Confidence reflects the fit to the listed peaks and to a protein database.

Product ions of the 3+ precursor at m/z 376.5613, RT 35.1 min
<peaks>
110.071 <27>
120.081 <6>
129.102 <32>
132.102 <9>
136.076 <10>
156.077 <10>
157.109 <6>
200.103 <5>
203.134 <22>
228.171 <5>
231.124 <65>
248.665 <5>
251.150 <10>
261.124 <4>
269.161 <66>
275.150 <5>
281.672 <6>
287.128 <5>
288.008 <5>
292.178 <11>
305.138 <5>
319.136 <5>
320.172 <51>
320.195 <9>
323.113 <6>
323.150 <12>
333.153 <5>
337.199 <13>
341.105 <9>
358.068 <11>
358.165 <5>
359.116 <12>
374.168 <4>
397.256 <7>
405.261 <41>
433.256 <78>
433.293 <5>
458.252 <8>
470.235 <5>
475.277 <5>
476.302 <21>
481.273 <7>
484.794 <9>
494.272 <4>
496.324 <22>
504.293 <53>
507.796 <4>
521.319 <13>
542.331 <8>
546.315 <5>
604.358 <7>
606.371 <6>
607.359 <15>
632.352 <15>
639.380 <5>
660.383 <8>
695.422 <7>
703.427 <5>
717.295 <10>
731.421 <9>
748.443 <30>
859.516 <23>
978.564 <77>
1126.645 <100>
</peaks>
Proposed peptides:
1. RLFQSVKLH (0.80)
2. RLFSQVKLH (0.20)
The peaks leave doubt about the order of one residue pair.
Annotation, taking the likeliest candidate: 110.07 imm H, 120.08 imm F, 156.08 y1, 248.67 y4^2+, 251.15 y2-18, 269.16 y2, 397.26 y3, 496.32 y4, 604.36 a5, 632.35 b5, 703.43 a6, 731.42 b6, 859.52 b7

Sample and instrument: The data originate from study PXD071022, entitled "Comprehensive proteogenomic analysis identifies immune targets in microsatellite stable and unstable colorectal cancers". organism=Homo sapiens. Conditions of this sample: material: primary tumor tissue (colon); clinical group: mucinous adenocarcinoma; extract: HLA class I peptides (W6/32 immunoprecipitation). The experiment did not involve protease digestion of the sample. Measurements were performed with Orbitrap Ascend as the instrument.